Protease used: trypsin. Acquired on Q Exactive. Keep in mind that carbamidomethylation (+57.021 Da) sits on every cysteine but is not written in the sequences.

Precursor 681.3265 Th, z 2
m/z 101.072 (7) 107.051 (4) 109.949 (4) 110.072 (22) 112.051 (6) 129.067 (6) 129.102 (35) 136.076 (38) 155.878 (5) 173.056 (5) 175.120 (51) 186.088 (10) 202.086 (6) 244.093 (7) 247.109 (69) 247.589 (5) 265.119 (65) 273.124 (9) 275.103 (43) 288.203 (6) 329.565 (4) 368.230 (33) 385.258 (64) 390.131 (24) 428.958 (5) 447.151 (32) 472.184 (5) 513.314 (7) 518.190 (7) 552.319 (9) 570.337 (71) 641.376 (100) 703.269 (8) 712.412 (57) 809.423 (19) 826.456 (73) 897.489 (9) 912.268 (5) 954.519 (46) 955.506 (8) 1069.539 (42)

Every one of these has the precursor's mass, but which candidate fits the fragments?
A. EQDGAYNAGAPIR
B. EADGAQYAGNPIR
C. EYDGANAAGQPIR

Candidate C: EYDGANAAGQPIR. How many b and y ions does each candidate match? 4 for A, 3 for B and 11 for C.

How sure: 0.99
Annotation: 101.07 immonium Q, 129.07 int. GA, 136.08 immonium Y, 173.06 int. DG, 175.12 y1, 186.09 int. AN, 244.09 int. DGA, 265.12 a2, 275.10 b2-H2O, 288.20 y2, 368.23 y3-NH3, 385.26 y3, 390.13 b3-H2O, 447.15 b4-H2O, 513.31 y4, 518.19 b5-H2O, 570.34 y5, 641.38 y6, 703.27 b7-H2O, 712.41 y7, 809.42 y8-NH3, 826.46 y8, 897.49 y9, 954.52 y10, 1069.54 y11